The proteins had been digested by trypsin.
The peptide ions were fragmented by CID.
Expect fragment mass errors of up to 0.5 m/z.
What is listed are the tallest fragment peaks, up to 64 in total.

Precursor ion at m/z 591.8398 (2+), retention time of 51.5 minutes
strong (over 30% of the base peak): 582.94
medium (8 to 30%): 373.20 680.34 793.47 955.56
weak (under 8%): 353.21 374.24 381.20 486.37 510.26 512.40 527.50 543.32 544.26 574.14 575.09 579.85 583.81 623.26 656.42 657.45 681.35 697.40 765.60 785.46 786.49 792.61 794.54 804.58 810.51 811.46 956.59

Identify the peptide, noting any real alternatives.
- QVGLELGIPEK (near certain)

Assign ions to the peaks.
[(373.20, "y3"), (374.24, "y3 13C"), (381.20, "b4-NH3"), (486.37, "y4"), (510.26, "b5-NH3"), (543.32, "y5"), (544.26, "y5 13C"), (582.94, "parent-H2O 2+"), (623.26, "b6-NH3"), (656.42, "y6"), (657.45, "y6 13C"), (680.34, "b7-NH3"), (681.35, "b7-NH3 13C"), (697.40, "b7"), (785.46, "y7"), (786.49, "y7 13C"), (792.61, "b8-H2O"), (793.47, "b8-NH3"), (794.54, "b8-NH3 13C"), (810.51, "b8"), (811.46, "b8 13C"), (955.56, "y9"), (956.59, "y9 13C")]

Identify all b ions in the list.
b7 and b8.

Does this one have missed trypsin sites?
No missed cleavages.

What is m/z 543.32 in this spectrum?
The ion observed at m/z 543.32 is y5. It represents the last 5 residues (GIPEK), charge 1+.